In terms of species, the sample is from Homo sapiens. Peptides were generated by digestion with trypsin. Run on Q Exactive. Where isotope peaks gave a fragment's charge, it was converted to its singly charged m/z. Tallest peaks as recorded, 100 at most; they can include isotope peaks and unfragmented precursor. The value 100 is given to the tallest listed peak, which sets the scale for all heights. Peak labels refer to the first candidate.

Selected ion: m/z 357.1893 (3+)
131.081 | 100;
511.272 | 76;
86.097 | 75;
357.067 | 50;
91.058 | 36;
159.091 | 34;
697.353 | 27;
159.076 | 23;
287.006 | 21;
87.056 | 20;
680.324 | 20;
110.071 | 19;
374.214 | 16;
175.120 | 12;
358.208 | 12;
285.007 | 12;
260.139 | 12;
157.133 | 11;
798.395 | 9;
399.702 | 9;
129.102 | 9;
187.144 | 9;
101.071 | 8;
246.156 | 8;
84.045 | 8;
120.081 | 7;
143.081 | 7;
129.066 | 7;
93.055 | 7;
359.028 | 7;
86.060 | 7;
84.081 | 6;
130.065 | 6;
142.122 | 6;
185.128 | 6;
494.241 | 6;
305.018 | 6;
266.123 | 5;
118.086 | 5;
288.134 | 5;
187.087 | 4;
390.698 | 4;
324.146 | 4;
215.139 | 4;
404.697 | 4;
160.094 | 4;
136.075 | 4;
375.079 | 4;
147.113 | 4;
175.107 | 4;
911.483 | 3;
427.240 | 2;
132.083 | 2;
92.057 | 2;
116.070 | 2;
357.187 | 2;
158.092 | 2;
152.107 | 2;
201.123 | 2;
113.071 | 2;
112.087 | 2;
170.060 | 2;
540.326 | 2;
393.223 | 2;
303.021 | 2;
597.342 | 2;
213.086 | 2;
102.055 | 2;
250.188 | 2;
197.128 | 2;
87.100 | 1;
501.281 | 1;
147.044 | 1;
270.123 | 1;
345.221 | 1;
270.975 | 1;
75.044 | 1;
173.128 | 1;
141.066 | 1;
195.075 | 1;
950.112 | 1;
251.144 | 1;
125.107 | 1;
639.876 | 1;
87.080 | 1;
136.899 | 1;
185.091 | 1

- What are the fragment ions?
  175.12 [y1 +R]; 246.16 [y2 +A]; 374.21 [y3 +Q]; 511.27 [y4 +H]; 697.35 [y5 +W]; 798.40 [y6 +T]; 399.70 [y6^2]; 911.48 [y7 +L]; 159.08 [b2 +SA]; 158.09 [y1-17]; 494.24 [y4-17]; 680.32 [y5-17]; 390.70 [y6-18^2]; 141.07 [b2-18]; 131.08 [a2]; 357.19 [prec^3]; 157.13 [int. AL-28]; 185.13 [int. AL]; 187.14 [int. LT-28]; 197.13 [int. LT-18]; 215.14 [int. LT]; 260.14 [int. TW-28]; 266.12 [int. HQ]; 270.12 [int. TW-18]; 288.13 [int. TW]; 324.15 [int. WH]; 84.05 [immonium Q-17]; 86.10 [immonium L/I]; 101.07 [immonium Q]; 110.07 [immonium H]; 112.09 [immonium R-17]; 159.09 [immonium W]; 87.10 [immonium L/I 13C]; 132.08 [a2 13C]; 160.09 [immonium W 13C]

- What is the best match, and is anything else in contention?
    SALTWHQAR [confident, 99%]

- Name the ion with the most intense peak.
  m/z 131.081 = a2; the first 2 residues (SA), charge 1+, minus CO.

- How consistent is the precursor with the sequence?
  m/z calculated: 357.1894. Resulting error: -0.4 ppm.

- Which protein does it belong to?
  Macrophage mannose receptor 1 (MRC1, P22897), residues 236 to 244.